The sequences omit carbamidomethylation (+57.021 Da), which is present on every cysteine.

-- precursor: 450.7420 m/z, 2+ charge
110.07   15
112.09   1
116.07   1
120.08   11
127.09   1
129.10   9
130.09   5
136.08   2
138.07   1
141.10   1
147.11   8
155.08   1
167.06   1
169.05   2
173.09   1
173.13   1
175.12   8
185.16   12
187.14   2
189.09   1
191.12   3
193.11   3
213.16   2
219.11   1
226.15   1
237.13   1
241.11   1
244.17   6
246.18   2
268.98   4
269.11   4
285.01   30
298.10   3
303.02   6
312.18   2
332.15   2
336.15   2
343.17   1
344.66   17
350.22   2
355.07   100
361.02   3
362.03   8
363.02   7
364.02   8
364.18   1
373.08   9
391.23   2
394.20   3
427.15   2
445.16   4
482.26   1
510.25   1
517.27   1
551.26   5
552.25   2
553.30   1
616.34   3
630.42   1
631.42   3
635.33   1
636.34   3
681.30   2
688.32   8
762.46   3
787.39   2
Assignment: LVHCFPK, probability 99%
Modified residues: only the fixed ones | Theoretical neutral mass: 899.4687 Da | Cleavages seen: 6 of 6 | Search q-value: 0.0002 | Source protein: RNA helicase (A0A0F7SVN7) | Taxon: Phaffia rhodozyma | Observed mass: 899.469 Da
Labelled peaks:
| m/z | ion |
|---|---|
| 344.66 | y5^2+ |
| 110.07 | imm(H) |
| 185.16 | a2 |
| 120.08 | imm(F) |
| 129.10 | y1-H2O |
| 147.11 | y1 |
| 688.32 | y5 |
| 244.17 | y2 |
| 551.26 | y4 |
| 130.09 | y1-NH3 |
| 445.16 | int. HCF |
| 394.20 | y6^2+ |
| 391.23 | y3 |
| 213.16 | b2 |
| 350.22 | b3 |
| 787.39 | y6 |
| 226.15 | y2-H2O |
| 510.25 | b4 |

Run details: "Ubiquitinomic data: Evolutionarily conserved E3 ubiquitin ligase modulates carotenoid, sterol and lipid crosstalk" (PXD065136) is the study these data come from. Source organism: Phaffia rhodozyma. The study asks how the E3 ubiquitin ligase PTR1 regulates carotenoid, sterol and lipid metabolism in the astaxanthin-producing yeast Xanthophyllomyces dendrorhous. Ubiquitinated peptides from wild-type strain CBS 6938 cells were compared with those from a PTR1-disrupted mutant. Experimental condition: strain: CBS 6938; material: cells; time: 12 h culture; extract: K-ε-GG ubiquitin remnant peptide enrichment. The proteins had been digested by trypsin. MS/MS on Q Exactive HF-X, fragmentation by HCD.